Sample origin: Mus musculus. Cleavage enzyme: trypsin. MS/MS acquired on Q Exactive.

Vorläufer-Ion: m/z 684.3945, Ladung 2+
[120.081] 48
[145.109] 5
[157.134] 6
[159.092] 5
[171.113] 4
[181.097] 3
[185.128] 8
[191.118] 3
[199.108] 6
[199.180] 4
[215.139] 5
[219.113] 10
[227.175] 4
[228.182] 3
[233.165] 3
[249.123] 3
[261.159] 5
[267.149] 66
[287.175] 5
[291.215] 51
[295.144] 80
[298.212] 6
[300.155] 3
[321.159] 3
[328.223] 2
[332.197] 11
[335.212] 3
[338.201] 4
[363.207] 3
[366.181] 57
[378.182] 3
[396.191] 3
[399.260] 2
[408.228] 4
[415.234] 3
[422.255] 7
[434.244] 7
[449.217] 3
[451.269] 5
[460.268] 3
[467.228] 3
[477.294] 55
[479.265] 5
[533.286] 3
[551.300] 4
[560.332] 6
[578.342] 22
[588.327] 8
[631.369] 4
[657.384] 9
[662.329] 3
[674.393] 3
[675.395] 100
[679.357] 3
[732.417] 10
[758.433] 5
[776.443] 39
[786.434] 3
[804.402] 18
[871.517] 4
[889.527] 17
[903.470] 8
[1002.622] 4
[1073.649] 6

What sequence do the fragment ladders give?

The neutral mass calculated from the precursor m/z 684.3945 and charge 2+ is 1366.774 Da.

y series, reading in from the C-terminus, initial value water plus a proton (19.018):
y1 291.215: +272.197 = K(+144.10)
y2 477.294: +186.079 = W
y3 578.342: +101.048 = T
y4 675.395: +97.053 = P
y5 776.443: +101.048 = T
y6 889.527: +113.084 = L/I
y8 1073.649: +184.122 = possibly A + L/I
Between the last y ion and the whole peptide (MH+): 294.13 = a mass that would fit F + F

The b series goes from the N-terminus, and its starting value is a proton (1.007):
b2 295.144: +294.137 = a mass that would fit F + F
b3 366.181: +71.037 = A
b4 479.265: +113.084 = L/I

Putting the steps together: [gap 294.137]ALLTPTWK(itraq4). This is not a full sequence. L is written for L/I.

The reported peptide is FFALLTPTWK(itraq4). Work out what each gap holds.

- FF: calculated 294.137, observed 294.137
The whole peptide comes to 1366.777 Da, against 1366.774 measured.

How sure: 99%
Explained peaks: y1 = 291.215 | y2 = 477.294 | y3 = 578.342 | y4 = 675.395 | y5 = 776.443 | y6 = 889.527 | y8 = 1073.649 | b2 = 295.144 | b3 = 366.181 | b4 = 479.265 | y2-NH3 = 460.268 | y3-H2O = 560.332 | y4-H2O = 657.384 | y5-H2O = 758.433 | y6-H2O = 871.517 | a2 = 267.149 | a4 = 451.269 | int(AL-CO) = 157.134 | int(TP-CO) = 171.113 | int(TP-H2O) = 181.097 | int(AL) = 185.128 | int(FA-CO) = 191.118 | int(TP) = 199.108 | int(LL-CO) = 199.180 | int(LT) = 215.139 | int(FA) = 219.113 | int(LL) = 227.175 | int(ALL) = 298.212 | int(TPT) = 300.155 | int(LLT) = 328.223 | int(FAL) = 332.197 | int(ALLT) = 399.260 | F immonium = 120.081 | W immonium = 159.092 | intact tag = 145.109